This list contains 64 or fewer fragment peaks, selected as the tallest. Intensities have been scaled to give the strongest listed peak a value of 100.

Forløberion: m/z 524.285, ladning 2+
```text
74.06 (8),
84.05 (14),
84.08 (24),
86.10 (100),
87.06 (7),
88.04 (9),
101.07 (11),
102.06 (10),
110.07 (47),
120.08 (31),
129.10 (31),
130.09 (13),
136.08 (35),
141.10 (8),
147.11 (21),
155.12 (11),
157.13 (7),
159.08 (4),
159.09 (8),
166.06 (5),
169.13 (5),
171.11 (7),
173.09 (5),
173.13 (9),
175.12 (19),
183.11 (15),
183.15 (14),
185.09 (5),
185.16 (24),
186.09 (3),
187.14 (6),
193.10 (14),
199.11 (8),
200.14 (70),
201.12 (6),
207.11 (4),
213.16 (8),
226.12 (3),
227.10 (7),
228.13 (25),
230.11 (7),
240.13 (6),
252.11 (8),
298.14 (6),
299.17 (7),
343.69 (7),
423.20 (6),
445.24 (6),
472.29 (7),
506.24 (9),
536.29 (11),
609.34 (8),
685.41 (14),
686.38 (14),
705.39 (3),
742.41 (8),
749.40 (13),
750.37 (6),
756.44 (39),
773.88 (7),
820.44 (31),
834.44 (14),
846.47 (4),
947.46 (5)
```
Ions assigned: y1 +R at 175.12, y3 +TM(+15.99) at 423.20, y4 +I at 536.29, y6 +NV at 749.40, y7 +A at 820.44, b2 +NI at 228.13, b3 +A at 299.17, y4-CH4SO at 472.29, y7-CH4SO at 756.44, a1 at 87.06, a2 at 200.14, T immonium at 74.06, L/I immonium at 86.10
Peptide: NIANVITM(+15.99)R
Conf.: 0.99
Modified residues: oxidation on M8 | Chemical formula: C43H78N14O14S | Source protein: Dehydrogenase FUB6 (SMACR_08726, A0A8S8ZAX0) | Protein positions: 274-282 | Species: Sordaria macrospora | Residues whose order the peaks leave open: N1-I2, N4-V5, T7-M8

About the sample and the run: The sample was prepared from Sordaria macrospora. Recorded for this sample: material: mycelium; medium: biomalt maize medium (BMM), liquid; time: 3 days growth; extract: anti-TagRFP-T pulldown, in-gel tryptic digest. Proteins were cut into peptides with trypsin. The spectra were recorded on Q Exactive HF. Note that fragments of known charge are reported as if singly charged.